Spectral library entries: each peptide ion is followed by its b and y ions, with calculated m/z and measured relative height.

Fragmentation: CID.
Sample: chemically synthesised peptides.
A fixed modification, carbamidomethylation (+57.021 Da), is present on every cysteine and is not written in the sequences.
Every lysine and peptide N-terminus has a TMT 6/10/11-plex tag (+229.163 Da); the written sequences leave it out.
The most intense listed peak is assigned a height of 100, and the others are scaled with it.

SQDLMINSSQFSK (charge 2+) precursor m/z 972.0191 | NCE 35
- 317.202 4 [b1]
- 376.276 12 [y1]
- 445.261 9 [b2]
- 463.308 22 [y2]
- 560.288 100 [b3]
- 610.376 16 [y3]
- 673.372 34 [b4]
- 738.435 9 [y4]
- 804.412 50 [b5]
- 825.467 17 [y5]
- 912.499 27 [y6]
- 917.496 40 [b6]
- 1026.542 56 [y7]
- 1031.539 18 [b7]
- 1118.571 7 [b8]
- 1139.626 30 [y8]
- 1205.603 4 [b9]
- 1270.666 24 [y9]
- 1333.662 6 [b10]
- 1383.750 49 [y10]
- 1480.730 8 [b11]
- 1498.777 6 [y11]
- 1567.762 4 [b12]
- 1626.836 2 [y12]

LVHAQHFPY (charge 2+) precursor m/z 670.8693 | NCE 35
- 279.134 14 [y2]
- 343.254 1 [b1]
- 389.742 3 [b5++]
- 426.202 6 [y3]
- 442.323 3 [b2]
- 458.272 49 [b6++]
- 531.806 100 [b7++]
- 563.261 3 [y4]
- 579.382 8 [b3]
- 580.332 8 [b8++]
- 650.419 5 [b4]
- 762.357 2 [y6]
- 778.477 17 [b5]
- 899.416 1 [y7]
- 915.536 13 [b6]
- 1062.605 27 [b7]

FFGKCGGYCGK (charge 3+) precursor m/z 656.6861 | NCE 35
- 188.642 1 [y1++]
- 376.276 11 [y1]
- 377.239 24 [b1]
- 378.699 3 [y4++]
- 433.297 21 [y2]
- 469.797 11 [b4++]
- 524.307 15 [b2]
- 549.812 27 [b5++]
- 578.323 19 [b6++]
- 581.328 6 [b3]
- 593.328 31 [y3]
- 606.834 28 [b7++]
- 688.365 28 [b8++]
- 694.365 7 [y8++]
- 722.876 42 [y9++]
- 756.391 8 [y4]
- 768.381 15 [b9++]
- 796.891 100 [b10++]
- 813.413 9 [y5]
- 870.434 90 [y6]
- 938.586 4 [b4]
- 1030.465 11 [y7]
- 1155.639 3 [b6]

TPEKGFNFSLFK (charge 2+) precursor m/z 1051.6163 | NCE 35
- 331.218 6 [b1]
- 376.276 11 [y1]
- 523.344 14 [y2]
- 557.313 7 [b3]
- 566.324 1 [y7++]
- 616.856 2 [b7++]
- 636.428 8 [y3]
- 690.390 2 [b8++]
- 723.460 10 [y4]
- 733.906 7 [b9++]
- 773.463 29 [y9++]
- 790.448 7 [b10++]
- 863.982 1 [b11++]
- 870.529 7 [y5]
- 886.511 100 [y11++]
- 914.571 9 [b4]
- 971.593 5 [b5]
- 984.572 8 [y6]
- 1118.661 3 [b6]
- 1131.640 3 [y7]
- 1188.661 14 [y8]
- 1232.704 4 [b7]
- 1379.772 4 [b8]
- 1466.804 3 [b9]
- 1545.919 4 [y9]
- 1579.888 4 [b10]
- 1726.957 4 [b11]
- 1772.015 5 [y11]

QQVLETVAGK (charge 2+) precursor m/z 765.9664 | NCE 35
- 358.229 37 [b1]
- 376.276 38 [y1]
- 433.297 56 [y2]
- 473.792 4 [y7++]
- 486.287 61 [b2]
- 504.334 100 [y3]
- 585.356 72 [b3]
- 587.356 1 [y9++]
- 603.403 35 [y4]
- 698.440 54 [b4]
- 704.450 70 [y5]
- 827.482 66 [b5]
- 833.493 49 [y6]
- 928.530 37 [b6]
- 946.577 82 [y7]
- 1027.599 28 [b7]
- 1045.646 34 [y8]
- 1098.636 40 [b8]
- 1155.657 16 [b9]
- 1173.704 44 [y9]

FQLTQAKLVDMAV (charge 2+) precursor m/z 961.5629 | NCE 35
- 377.239 2 [b1]
- 505.297 5 [b2]
- 534.259 1 [y5]
- 618.381 3 [b3]
- 638.395 11 [b7++]
- 694.937 10 [b8++]
- 709.418 1 [y11++]
- 719.429 3 [b4]
- 744.471 13 [b9++]
- 773.447 3 [y12++]
- 801.985 100 [b10++]
- 847.488 3 [b5]
- 867.505 26 [b11++]
- 903.023 35 [b12++]
- 918.525 3 [b6]
- 1004.601 2 [y7]
- 1075.638 3 [y8]
- 1203.697 1 [y9]
- 1275.782 1 [b7]
- 1304.745 3 [y10]
- 1417.829 2 [y11]
- 1545.887 1 [y12]

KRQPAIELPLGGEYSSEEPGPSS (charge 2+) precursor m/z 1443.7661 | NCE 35
- 444.209 6 [y5]
- 587.428 4 [b1]
- 743.529 6 [b2]
- 831.527 3 [b11++]
- 860.038 2 [b12++]
- 871.588 6 [b3]
- 924.559 10 [b13++]
- 1006.091 6 [b14++]
- 1039.422 7 [y10]
- 1049.607 14 [b15++]
- 1093.123 6 [b16++]
- 1152.762 11 [b6]
- 1157.644 43 [b17++]
- 1222.165 100 [b18++]
- 1270.692 7 [b19++]
- 1281.804 46 [b7]
- 1282.507 17 [y13]
- 1299.202 16 [b20++]
- 1347.729 2 [b21++]
- 1391.245 11 [b22++]
- 1394.888 41 [b8]
- 1395.591 17 [y14]
- 1492.644 9 [y15]
- 1605.025 8 [b10]
- 1605.728 9 [y16]
- 1662.047 5 [b11]
- 1719.068 3 [b12]
- 1848.111 9 [b13]